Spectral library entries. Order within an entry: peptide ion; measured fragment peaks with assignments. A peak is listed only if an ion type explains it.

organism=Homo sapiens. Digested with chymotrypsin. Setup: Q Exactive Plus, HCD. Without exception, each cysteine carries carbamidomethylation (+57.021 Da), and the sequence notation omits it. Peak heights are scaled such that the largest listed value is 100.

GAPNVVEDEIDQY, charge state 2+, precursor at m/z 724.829
101.071	36	a2
136.075	65	immonium Y
182.081	100	y1
226.118	26	b3
292.128	38	y2-H2O
293.112	47	y2-NH3
310.139	21	y2
311.171	77	internal PNV
374.119	26	internal EDE
408.140	46	y3-NH3
410.241	28	internal PNVV
411.234	27	a5
422.202	23	b5-NH3
439.229	47	b5
473.187	25	internal VEDE
539.286	20	internal PNVVE
654.309	20	internal PNVVED
911.408	18	b9
Confidence: near certain, 99%

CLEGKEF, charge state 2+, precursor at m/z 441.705
102.055	11	immonium E
120.081	23	immonium F
133.043	29	a1
166.086	17	y1
186.123	17	internal GK
243.133	4	internal LE
246.126	100	a2
274.121	13	b2
277.118	12	y2-H2O
297.155	13	internal EGK-H2O
315.166	10	internal EGK
350.159	3	b6-H2O++
403.164	5	b3
423.224	5	y3
432.695	6	parent-H2O++
444.207	21	internal EGKE
480.244	15	y4
591.277	18	y5-H2O
609.287	18	y5
722.367	4	y6
Confidence: near certain, 99%

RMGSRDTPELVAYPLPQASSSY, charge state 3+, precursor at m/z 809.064
136.075	7	immonium Y
175.071	3	internal SS
182.081	8	y1
198.124	3	internal PQ-CO
226.118	20	internal PQ
251.102	4	y2-H2O
269.112	10	y2
297.155	14	internal PQA
384.187	6	internal PQAS
515.740	4	b9++
572.283	4	b10++
621.815	8	b11++
657.334	20	b12++
703.324	5	b6
738.865	34	b13++
787.392	10	b14++
843.932	100	b15++
949.459	5	y9
956.487	12	b17++
992.008	7	b18++
1035.525	6	b19++
1079.039	3	b20++
1112.524	3	y10
Confidence: near certain, 99%

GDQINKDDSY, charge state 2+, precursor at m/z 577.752
101.071	73	immonium Q
136.076	78	immonium Y
145.061	18	a2
173.056	44	b2
182.081	100	y1
243.146	13	internal NK
244.093	12	internal DQ
269.113	33	y2
283.104	12	b3-H2O
301.114	70	b3
473.198	16	internal NKDD
482.722	23	y8-H2O++
627.262	23	y5
723.292	10	y6-H2O
724.284	10	y6-NH3
741.305	62	y6
854.389	30	y7
886.391	17	b8
965.421	9	y8-NH3
973.417	14	b9
Confidence: near certain, 99%